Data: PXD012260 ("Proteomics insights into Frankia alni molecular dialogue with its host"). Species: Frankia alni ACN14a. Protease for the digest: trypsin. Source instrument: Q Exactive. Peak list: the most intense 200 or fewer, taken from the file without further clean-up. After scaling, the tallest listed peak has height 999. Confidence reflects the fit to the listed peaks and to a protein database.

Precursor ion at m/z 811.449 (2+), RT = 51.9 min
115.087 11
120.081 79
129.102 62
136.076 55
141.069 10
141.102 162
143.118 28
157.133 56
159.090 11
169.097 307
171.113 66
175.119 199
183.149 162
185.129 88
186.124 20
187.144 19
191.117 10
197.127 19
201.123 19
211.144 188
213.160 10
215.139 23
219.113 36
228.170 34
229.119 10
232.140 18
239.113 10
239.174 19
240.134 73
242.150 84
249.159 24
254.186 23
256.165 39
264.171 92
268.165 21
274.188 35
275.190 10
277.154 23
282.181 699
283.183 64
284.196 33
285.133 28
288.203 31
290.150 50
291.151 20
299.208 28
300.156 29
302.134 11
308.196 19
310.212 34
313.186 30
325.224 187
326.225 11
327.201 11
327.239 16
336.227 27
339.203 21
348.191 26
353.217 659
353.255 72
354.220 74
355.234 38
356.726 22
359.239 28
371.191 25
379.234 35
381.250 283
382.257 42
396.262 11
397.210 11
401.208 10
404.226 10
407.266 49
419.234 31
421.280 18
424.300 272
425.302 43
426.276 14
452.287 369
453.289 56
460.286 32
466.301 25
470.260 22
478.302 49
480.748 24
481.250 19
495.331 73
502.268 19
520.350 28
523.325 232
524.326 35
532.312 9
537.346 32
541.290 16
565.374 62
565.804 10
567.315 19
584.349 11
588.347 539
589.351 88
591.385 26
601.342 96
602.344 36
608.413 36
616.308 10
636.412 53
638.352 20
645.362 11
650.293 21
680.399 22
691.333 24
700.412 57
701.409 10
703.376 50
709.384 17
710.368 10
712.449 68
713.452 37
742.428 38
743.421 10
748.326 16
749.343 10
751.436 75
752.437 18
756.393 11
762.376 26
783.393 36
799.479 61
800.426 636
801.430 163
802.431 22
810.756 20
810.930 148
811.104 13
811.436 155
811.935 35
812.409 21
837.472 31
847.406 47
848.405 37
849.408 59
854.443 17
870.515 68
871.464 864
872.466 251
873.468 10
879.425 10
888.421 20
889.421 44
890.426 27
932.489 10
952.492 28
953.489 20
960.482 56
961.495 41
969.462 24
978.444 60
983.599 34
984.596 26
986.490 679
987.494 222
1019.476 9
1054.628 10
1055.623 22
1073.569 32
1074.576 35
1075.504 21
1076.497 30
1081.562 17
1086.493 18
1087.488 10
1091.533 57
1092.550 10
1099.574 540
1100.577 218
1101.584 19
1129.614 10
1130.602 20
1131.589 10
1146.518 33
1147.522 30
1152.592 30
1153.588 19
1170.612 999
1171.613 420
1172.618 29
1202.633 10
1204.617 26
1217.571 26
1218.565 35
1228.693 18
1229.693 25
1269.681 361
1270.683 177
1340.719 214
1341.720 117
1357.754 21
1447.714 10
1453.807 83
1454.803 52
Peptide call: APLAVALDAPDGATALR
Reliability: firm, 99%
Competing matches: none
Explained intensity: 75%; From protein: Orotidine 5'-phosphate decarboxylase (pyrF, Q0RF82); Protein's organism: Frankia alni; Measured neutral mass: 1620.883 Da
Fragment matches: y1 (175.119) | y2 (288.203) | y3 (359.239) | y4 (460.286) | y6 (588.347) | y7 (703.376) | y8 (800.426) | y9 (871.464) | y10 (986.490) | y11 (1099.574) | y12 (1170.612) | y13 (1269.681) | y14 (1340.719) | y15 (1453.807) | b2 (169.097) | b3 (282.181) | b4 (353.217) | b5 (452.287) | b6 (523.325) | b7 (636.412) | b8 (751.436) | y8-NH3 (783.393) | y9-NH3 (854.443) | y10-NH3 (969.462) | y11-H2O (1081.562) | y11-H2O++ (541.290) | y12-H2O (1152.592) | b3-H2O (264.171) | b12-H2O (1073.569) | a2 (141.102) | a3 (254.186) | a4 (325.224) | a6 (495.331) | a7 (608.413) | int(AV-CO) (143.118) | int(LA-CO) (157.133) | int(AV) (171.113) | int(PL-CO) (183.149) | int(LA) (185.129) | int(LD-CO) (201.123) | int(PL) (211.144) | int(LD) (229.119) | int(AVA) (242.150) | int(LAV) (284.196) | int(ALD) (300.156) | int(LAVA) (355.234) | int(ALDA) (371.191) | int(PLAV) (381.250) | int(LDAP) (397.210) | int(PLAVAL) (565.374) | b3 isotope (283.183) | a4 isotope (326.225) | b4 isotope (354.220) | int(PLAV) isotope (382.257) | b5 isotope (453.289) | b6 isotope (524.326) | y6 isotope (589.351) | b8 isotope (752.437) | y8 isotope (801.430) | y8 2nd isotope (802.431) | y9 isotope (872.466) | y9 2nd isotope (873.468) | y10 isotope (987.494) | b12-H2O isotope (1074.576) | y11 isotope (1100.577) | y11 2nd isotope (1101.584) | y12-H2O isotope (1153.588) | y12 isotope (1171.613) | y12 2nd isotope (1172.618) | y13 isotope (1270.683) | y14 isotope (1341.720) | y15 isotope (1454.803)
Further peaks fit a co-eluting peptide: LYAALLESAASESAAR, charge 2, m/z 811.92; its peaks: b2 (277.154) | b3 (348.191) | y4 (404.226) | b5 (532.312) | y7 (691.333) | y8 (762.376) | y9 (849.408) | y10 (978.444) | y11 (1091.533) | y12 (1204.617)